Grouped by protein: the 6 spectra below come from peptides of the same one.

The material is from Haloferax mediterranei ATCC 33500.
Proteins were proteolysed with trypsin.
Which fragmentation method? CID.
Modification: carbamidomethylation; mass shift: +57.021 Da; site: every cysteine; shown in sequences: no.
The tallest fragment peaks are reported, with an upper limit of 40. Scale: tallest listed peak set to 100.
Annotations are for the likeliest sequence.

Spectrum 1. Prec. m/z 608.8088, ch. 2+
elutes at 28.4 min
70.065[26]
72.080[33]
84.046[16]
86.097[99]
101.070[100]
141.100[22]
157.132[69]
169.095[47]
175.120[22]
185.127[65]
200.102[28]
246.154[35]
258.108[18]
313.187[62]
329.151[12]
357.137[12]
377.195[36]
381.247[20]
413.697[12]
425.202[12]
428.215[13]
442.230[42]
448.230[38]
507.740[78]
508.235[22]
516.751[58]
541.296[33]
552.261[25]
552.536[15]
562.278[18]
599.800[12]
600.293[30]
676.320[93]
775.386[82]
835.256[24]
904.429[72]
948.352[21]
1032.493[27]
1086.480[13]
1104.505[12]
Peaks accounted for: y1 = 175.120; y2 = 246.154; y3 = 377.195; y4 = 448.230; y5 = 562.278; y6 = 676.320; y7 = 775.386; y8 = 904.429; y9 = 1032.493; y9^2 = 516.751; y10^2 = 552.261; b2 = 185.127; b3 = 313.187; b4 = 442.230; b5 = 541.296; y9-18^2 = 507.740; y9-17^2 = 508.235; y10-17 = 1086.480; b4-17 = 425.202; a2 = 157.132; precursor-18^2 = 599.800; precursor-17^2 = 600.293; int(AQ) = 200.102; int(QE) = 258.108; int(AQEV) = 428.215; V immonium = 72.080; L/I immonium = 86.097; Q immonium = 101.070
Assignment: IAQEVNNAMAR
Conf.: 99%

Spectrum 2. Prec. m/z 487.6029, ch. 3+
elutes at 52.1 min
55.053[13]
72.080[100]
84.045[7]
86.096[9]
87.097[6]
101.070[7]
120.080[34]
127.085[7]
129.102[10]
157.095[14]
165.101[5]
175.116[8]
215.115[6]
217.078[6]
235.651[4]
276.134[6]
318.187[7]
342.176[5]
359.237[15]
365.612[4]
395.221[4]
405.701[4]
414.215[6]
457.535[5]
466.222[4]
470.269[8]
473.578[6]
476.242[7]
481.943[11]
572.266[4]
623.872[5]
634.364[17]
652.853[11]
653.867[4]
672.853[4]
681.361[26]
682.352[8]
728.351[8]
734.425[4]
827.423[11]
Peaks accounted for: y1 = 175.116; y3 = 359.237; y5 = 634.364; y11^2 = 652.853; y12^2 = 681.361; b2 = 157.095; b4 = 342.176; b5 = 470.269; b7 = 728.351; b8 = 827.423; b8^2 = 414.215; y12-17^2 = 672.853; b8-17^2 = 405.701; a2 = 129.102; int(FQ) = 276.134; V immonium = 72.080; E-18 immonium = 84.045; L/I immonium = 86.096; Q immonium = 101.070; F immonium = 120.080
Assignment: VGNAKEEVFQALR
Conf.: 99%

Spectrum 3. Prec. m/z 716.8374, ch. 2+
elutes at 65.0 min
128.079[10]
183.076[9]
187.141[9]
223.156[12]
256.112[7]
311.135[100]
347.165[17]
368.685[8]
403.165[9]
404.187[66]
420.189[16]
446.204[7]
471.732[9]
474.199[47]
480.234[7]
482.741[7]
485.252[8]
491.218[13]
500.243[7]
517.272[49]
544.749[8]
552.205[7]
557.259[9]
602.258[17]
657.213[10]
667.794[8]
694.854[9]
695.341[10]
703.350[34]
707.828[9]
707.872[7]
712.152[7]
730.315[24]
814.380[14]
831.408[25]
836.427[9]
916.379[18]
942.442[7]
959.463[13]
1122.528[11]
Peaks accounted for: y3 = 347.165; y4 = 404.187; y5 = 517.272; y6 = 703.350; y7 = 831.408; y8 = 959.463; y8^2 = 480.234; y9 = 1122.528; b2 = 183.076; b3 = 311.135; b4 = 474.199; b5 = 602.258; b6 = 730.315; b7 = 916.379; y5-17 = 500.243; y7-17 = 814.380; y8-17 = 942.442; y8-17^2 = 471.732; a4 = 446.204; precursor-18^2 = 707.828; int(QYQ) = 420.189; int(QWLG) = 485.252
Assignment: [Gln->pyro-Glu]-QAQYQQWLGGDR
Conf.: 99%

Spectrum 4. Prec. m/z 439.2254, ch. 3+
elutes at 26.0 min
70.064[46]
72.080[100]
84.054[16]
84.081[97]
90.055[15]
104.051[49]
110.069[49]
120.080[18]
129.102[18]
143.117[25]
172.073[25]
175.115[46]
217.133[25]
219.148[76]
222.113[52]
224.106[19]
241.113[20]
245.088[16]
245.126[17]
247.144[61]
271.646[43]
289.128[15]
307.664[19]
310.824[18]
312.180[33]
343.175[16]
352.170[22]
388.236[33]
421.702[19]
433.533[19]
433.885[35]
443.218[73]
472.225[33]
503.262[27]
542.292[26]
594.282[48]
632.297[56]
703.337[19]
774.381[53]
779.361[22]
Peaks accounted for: y2 = 312.180; y3 = 443.218; y3^2 = 222.113; y4 = 542.292; y4^2 = 271.646; y8^2 = 421.702; y9^2 = 472.225; y11^2 = 594.282; b7 = 703.337; b7^2 = 352.170; b8 = 774.381; b7-18^2 = 343.175; int(PF-28) = 217.133; int(PF) = 245.126; P immonium = 70.064; V immonium = 72.080; K-17 immonium = 84.081; M immonium = 104.051; H immonium = 110.069; F immonium = 120.080
Assignment: KPFTGGDAVMHR
Conf.: 99%

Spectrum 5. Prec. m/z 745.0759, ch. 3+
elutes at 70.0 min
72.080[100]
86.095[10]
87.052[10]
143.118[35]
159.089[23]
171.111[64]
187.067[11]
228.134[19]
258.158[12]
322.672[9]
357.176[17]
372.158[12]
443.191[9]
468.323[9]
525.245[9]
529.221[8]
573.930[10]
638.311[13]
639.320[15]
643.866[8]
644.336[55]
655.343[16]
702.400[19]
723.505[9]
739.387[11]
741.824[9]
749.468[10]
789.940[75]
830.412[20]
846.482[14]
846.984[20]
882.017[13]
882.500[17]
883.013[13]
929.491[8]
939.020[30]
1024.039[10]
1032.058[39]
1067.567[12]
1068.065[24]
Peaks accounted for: y6 = 644.336; y6^2 = 322.672; y7 = 830.412; y8 = 929.491; y14^2 = 789.940; y15^2 = 846.482; y16^2 = 882.017; y17^2 = 939.020; y19^2 = 1032.058; y20^2 = 1067.567; b2 = 171.111; b3 = 228.134; b4 = 357.176; b7 = 655.343; b14^2 = 702.400; b7-17 = 638.311; b13-18^2 = 643.866; a2 = 143.118; precursor-17^3 = 739.387; V immonium = 72.080; L/I immonium = 86.095; W immonium = 159.089; y15^2 isotope = 846.984; y20^2 isotope = 1068.065
Assignment: VAGENAIPRPVTVVWPQQSGK
Conf.: 99%

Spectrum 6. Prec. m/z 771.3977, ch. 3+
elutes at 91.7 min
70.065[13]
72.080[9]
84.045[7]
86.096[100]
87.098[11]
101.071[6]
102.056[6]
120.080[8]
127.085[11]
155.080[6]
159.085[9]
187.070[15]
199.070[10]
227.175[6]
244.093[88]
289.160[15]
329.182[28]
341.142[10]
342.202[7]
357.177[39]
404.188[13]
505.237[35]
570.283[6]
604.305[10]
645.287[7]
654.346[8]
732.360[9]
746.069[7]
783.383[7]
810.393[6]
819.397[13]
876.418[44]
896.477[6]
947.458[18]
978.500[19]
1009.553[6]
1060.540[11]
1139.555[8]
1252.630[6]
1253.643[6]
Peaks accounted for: y2 = 289.160; y3 = 404.188; y4 = 505.237; y5 = 604.305; y6 = 732.360; y7 = 819.397; y8 = 876.418; y9 = 947.458; y10 = 1060.540; y18^2 = 978.500; b2 = 187.070; b3 = 244.093; b4 = 357.177; b8 = 810.393; b11 = 1139.555; b12 = 1252.630; a4 = 329.182; int(II) = 227.175; int(VEI) = 342.202; int(PENITV) = 654.346; P immonium = 70.065; V immonium = 72.080; E-18 immonium = 84.045; L/I immonium = 86.096; Q immonium = 101.071; E immonium = 102.056; L/I immonium isotope = 87.098; b12 isotope = 1253.643
Assignment: DAGLPENITVEIIAGSQVTDNR
Conf.: 99%

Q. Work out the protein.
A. Extracellular solute-binding protein (rbsB-2, I3R826).

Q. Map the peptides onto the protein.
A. VGNAKEEVFQALR (74-86), DAGLPENITVEIIAGSQVTDNR (87-108), QAQYQQWLGGDR (109-120), KPFTGGDAVMHR (326-337), VAGENAIPRPVTVVWPQQSGK (458-478), IAQEVNNAMAR (479-489).

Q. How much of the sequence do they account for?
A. Sequence coverage is 18% (91 of 511 residues).